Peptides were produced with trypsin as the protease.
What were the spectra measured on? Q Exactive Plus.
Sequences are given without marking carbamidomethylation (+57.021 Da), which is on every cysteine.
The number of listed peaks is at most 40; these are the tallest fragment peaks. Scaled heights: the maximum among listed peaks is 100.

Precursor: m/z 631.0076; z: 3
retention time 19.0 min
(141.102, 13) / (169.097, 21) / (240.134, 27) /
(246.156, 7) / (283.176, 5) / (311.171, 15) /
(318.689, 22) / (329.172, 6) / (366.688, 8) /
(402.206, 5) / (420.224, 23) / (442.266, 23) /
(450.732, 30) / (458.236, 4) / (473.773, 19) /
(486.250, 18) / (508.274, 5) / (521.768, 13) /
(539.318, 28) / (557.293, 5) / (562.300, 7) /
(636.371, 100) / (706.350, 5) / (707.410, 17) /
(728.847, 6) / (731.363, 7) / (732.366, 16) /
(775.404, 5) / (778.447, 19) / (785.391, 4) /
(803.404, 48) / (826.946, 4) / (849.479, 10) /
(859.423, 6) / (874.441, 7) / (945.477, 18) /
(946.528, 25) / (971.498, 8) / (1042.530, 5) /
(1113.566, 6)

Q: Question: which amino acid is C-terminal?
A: Lysine, written K.

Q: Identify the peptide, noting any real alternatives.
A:
1. AAPPPQPSAGAPAAAPPPPTK: confident

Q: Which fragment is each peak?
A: 141.10 (int AP-CO) | 169.10 (int AP) | 240.13 (b3) | 311.17 (int APAA) | 318.69 (y6^2) | 420.22 (int PPPQ) | 442.27 (y4) | 473.77 (y10^2) | 539.32 (y5) | 562.30 (b6) | 636.37 (y6) | 707.41 (y7) | 778.45 (y8) | 849.48 (y9) | 874.44 (b10) | 945.48 (b11) | 946.53 (y10) | 1042.53 (b12) | 1113.57 (b13)

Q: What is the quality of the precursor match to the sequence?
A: Computed m/z 631.0073, giving +0.5 ppm error.

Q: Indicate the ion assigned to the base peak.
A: m/z 636.371 is due to y6, that is, the last 6 residues (PPPPTK), charge 1+.